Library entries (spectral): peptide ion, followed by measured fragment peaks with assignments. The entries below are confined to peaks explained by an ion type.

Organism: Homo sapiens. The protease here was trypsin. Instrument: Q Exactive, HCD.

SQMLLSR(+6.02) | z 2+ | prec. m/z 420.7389
{101.071, 5} = Imm-Q
{104.054, 6} = Imm-M
{164.113, 4} = y1-NH3
{173.129, 11} = internal LS-CO
{181.140, 18} = y1
{188.104, 3} = a2
{198.088, 4} = b2-H2O
{199.072, 9} = b2-NH3
{199.181, 36} = internal LL-CO
{201.124, 4} = internal LS
{216.098, 55} = b2
{217.138, 5} = internal ML-CO
{227.176, 6} = internal LL
{245.133, 7} = internal ML
{251.145, 7} = y2-NH3
{268.172, 14} = y2
{330.111, 2} = b3-NH3
{347.139, 6} = b3
{364.229, 6} = y3-NH3
{368.220, 5} = y6-H2O^2+
{381.256, 25} = y3
{494.340, 41} = y4
{607.371, 2} = y5-H2O
{608.350, 2} = y5-NH3
{625.381, 100} = y5
{736.413, 23} = y6-NH3
Probability correct: 99%